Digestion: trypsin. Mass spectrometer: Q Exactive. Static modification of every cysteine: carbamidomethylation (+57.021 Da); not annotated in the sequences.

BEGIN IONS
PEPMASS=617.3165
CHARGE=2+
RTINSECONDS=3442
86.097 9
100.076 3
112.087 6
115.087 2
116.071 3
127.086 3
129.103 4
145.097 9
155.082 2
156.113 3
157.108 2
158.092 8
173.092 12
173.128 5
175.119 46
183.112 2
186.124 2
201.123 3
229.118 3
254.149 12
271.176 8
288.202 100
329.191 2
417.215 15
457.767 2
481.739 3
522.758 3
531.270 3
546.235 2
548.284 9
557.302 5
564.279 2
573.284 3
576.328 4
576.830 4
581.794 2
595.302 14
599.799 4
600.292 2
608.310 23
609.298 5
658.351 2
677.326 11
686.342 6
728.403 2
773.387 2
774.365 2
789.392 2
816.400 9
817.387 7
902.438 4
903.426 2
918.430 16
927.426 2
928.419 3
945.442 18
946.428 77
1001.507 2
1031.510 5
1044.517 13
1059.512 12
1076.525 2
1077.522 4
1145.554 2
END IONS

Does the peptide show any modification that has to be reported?
None.

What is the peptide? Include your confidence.
ATVEREMELR - 0.99

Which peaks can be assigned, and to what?
288.202	y2
946.428	b8
175.119	y1
608.310	precursor-H2O++
945.442	y7-NH3
918.430	a8
417.215	y6++
1044.517	y8-NH3
254.149	b3-H2O
1059.512	b9
173.092	b2
677.326	y5
145.097	a2
548.284	y4
816.400	y6-NH3
86.097	L/I immonium
158.092	y1-NH3
271.176	y2-NH3
817.387	b7
686.342	b6
112.087	R-NH3 immonium
557.302	b5
1031.510	a9
173.128	internal TV-CO
201.123	internal TV
573.284	y9-NH3++
928.419	b8-H2O
229.118	internal VE
522.758	y8-NH3++
531.270	y8++
481.739	y7++
789.392	a7
155.082	b2-H2O
581.794	y9++
658.351	a6
546.235	internal EREM
157.108	y1-H2O
1145.554	y9-NH3
183.112	internal TV-H2O

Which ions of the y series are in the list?
y1, y2, y4, y5, y6, y7, y8 and y9.